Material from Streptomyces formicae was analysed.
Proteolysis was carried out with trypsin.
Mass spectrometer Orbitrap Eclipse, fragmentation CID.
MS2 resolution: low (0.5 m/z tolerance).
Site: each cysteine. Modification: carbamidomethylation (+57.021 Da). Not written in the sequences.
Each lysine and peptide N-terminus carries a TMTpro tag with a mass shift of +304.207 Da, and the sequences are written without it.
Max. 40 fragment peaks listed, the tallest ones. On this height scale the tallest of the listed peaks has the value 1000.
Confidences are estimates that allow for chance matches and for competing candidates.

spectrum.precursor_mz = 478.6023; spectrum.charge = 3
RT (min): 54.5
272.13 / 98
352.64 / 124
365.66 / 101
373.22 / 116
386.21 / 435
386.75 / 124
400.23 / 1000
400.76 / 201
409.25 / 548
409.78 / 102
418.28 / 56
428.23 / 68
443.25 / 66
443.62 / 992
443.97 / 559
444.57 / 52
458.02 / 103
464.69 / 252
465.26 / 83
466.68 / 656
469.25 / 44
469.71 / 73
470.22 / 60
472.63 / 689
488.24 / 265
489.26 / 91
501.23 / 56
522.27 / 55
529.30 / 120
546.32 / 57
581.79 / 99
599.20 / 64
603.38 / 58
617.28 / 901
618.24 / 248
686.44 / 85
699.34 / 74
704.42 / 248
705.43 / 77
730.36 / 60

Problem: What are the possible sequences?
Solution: IAGGTIEDTPR [very strong, 99%]

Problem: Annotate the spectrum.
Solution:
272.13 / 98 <y2>
352.64 / 124 <b5(2+)>
365.66 / 101 <y6(2+)>
373.22 / 116 <y3>
386.21 / 435 <unassigned>
386.75 / 124 <unassigned>
400.23 / 1000 <b6-H2O(2+)>
400.76 / 201 <unassigned>
409.25 / 548 <b6(2+)>
409.78 / 102 <unassigned>
418.28 / 56 <b1>
428.23 / 68 <unassigned>
443.25 / 66 <unassigned>
443.62 / 992 <unassigned>
443.97 / 559 <unassigned>
444.57 / 52 <unassigned>
458.02 / 103 <unassigned>
464.69 / 252 <unassigned>
465.26 / 83 <unassigned>
466.68 / 656 <unassigned>
469.25 / 44 <unassigned>
469.71 / 73 <unassigned>
470.22 / 60 <y4-H2O>
472.63 / 689 <p-H2O(3+)>
488.24 / 265 <y4>
489.26 / 91 <unassigned>
501.23 / 56 <unassigned>
522.27 / 55 <b8-H2O(2+)>
529.30 / 120 <unassigned>
546.32 / 57 <b3>
581.79 / 99 <b9(2+)>
599.20 / 64 <unassigned>
603.38 / 58 <b4>
617.28 / 901 <y5>
618.24 / 248 <y5 M+1>
686.44 / 85 <b5-H2O>
699.34 / 74 <unassigned>
704.42 / 248 <b5>
705.43 / 77 <b5 M+1>
730.36 / 60 <y6>

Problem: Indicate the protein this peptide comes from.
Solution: beta-N-acetylhexosaminidase (KY5_2925c, A0A291Q8Z3), residues 169 to 179.

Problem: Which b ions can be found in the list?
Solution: b1, b3, b4, b5, b6 and b9.

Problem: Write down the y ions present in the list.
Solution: y2, y3, y4, y5 and y6.